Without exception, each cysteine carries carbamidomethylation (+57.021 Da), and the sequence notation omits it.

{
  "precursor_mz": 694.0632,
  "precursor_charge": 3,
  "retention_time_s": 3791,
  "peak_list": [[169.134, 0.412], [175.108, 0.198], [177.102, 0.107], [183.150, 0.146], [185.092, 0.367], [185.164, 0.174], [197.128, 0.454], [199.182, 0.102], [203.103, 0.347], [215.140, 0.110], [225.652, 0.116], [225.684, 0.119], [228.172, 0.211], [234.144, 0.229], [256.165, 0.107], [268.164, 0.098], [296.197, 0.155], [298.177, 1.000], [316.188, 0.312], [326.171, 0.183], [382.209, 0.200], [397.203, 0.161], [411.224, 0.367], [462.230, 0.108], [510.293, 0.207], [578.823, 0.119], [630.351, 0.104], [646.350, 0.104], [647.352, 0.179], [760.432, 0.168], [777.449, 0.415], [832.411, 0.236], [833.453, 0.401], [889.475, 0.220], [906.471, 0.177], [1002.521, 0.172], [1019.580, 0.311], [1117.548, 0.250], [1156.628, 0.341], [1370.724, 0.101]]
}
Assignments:
mz,ion
169.134,int(VP-CO)
175.108,a2
185.092,b2-H2O
197.128,int(VP)
203.103,b2
215.140,int(TI)
234.144,y2
268.164,int(PLG)
296.197,int(VPV)
298.177,b3-H2O
316.188,b3
397.203,y3
411.224,int(PVVD)
510.293,y4
578.823,y10++
647.352,int(PVVDVH)
760.432,y7-NH3
777.449,y7
833.453,y15++
889.475,y8-NH3
1019.580,y9
1156.628,y10
1370.724,y12
Sequence: TTIVPVVDVHLEPLGLYSK (very strong, 99%)
Monoisotopic mass: 2079.1616 Da; Error: +3.0 ppm; Share of listed intensity explained: 72%; Bonds covered: 10 of 18; Organism: Streptomyces peucetius; Precursor neutral mass: 2079.168 Da; Order not fixed by the main ion series: P5-V7, D8-V9, L11-E12, P13-G15, S18-K19

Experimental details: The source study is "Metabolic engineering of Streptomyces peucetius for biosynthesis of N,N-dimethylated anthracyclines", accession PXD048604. The specimen is from Streptomyces peucetius subsp. caesius. The peptides result from digestion with trypsin. Measured on Q Exactive HF (HCD).